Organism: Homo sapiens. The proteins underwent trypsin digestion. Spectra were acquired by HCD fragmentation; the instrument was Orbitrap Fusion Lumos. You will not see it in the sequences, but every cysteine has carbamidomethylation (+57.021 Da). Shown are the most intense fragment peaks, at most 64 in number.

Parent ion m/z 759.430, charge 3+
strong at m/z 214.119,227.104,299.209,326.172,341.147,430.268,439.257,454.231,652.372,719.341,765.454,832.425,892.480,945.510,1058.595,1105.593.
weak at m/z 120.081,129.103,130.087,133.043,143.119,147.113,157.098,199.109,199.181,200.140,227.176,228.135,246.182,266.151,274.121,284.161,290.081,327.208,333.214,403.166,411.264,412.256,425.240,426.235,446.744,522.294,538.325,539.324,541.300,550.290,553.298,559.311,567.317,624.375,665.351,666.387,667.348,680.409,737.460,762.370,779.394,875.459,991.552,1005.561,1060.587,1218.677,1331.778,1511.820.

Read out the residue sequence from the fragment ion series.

The precursor has m/z 759.430 and charge 3+, which gives a neutral mass of 2275.268 Da.

Start at 19.018 (water plus a proton) and follow the y series from the C-terminus:
y1 147.113: +128.095 = K
y2 246.182: +99.069 = V
y3 333.214: +87.032 = S
y4 430.268: +97.054 = P
y5 559.311: +129.043 = E
y6 719.341: +160.030 = C(+57.02)
y7 832.425: +113.084 = L/I
y8 945.510: +113.085 = L/I
y9 1058.595: +113.085 = L/I
y(n) 1511.820: +453.225 = a gap, left open
End of the y ladder to MH+: 764.46 = a gap, left open

The b-ion series, read from the N-terminus, with a start of 1.007 (one proton):
b(n) 157.098: +156.091 = maybe R, or G + V; order not shown
b(n) 214.119: +57.021 = G
b(n) 553.298: +339.179 = a gap, left open
b(n) 652.372: +99.074 = V
b(n) 765.454: +113.082 = L/I
b(n) 991.552: +226.098 = maybe E + P; order not shown
b(n) 1105.593: +114.041 = N
b(n) 1218.677: +113.084 = L/I

Together the steps give <156.091>G<339.179>VL<226.098>NLLLLCEPSVK, with each open stretch written as its mass. I and L are not distinguished.

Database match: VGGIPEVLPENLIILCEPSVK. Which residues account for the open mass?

VG weighs 156.090, for the gap of 156.091.
IPE weighs 339.179, for the gap of 339.179.
PE weighs 226.095, for the gap of 226.098.
Calculated mass 2275.250 Da; observed 2275.268 Da.

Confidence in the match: 99%
Annotation: 129.10 a2 | 130.09 y1-17 | 133.04 imm C(cam) | 147.11 y1 | 157.10 b2 | 199.11 PE-28 internal | 199.18 LI-28 internal | 200.14 NL-28 internal | 214.12 b3 | 227.10 PE internal | 227.18 LI internal | 228.14 NL internal | 246.18 y2 | 266.15 PSV-18 internal | 274.12 LC internal | 284.16 PSV internal | 290.08 CE internal | 326.17 PEV internal | 333.21 y3 | 341.15 PEN internal | 403.17 LCE internal | 412.26 y4-18 | 430.27 y4 | 439.26 IPEV internal | 454.23 LPEN internal | 541.30 y5-18 | 553.30 b6 | 559.31 y5 | 567.32 PENLI internal | 624.38 a7 | 652.37 b7 | 665.35 PEVLPE internal | 719.34 y6 | 737.46 a8 | 765.45 b8 | 832.43 y7 | 945.51 y8 | 991.55 b10 | 1058.60 y9 | 1060.59 y19^2+ | 1105.59 b11 | 1218.68 b12 | 1511.82 y13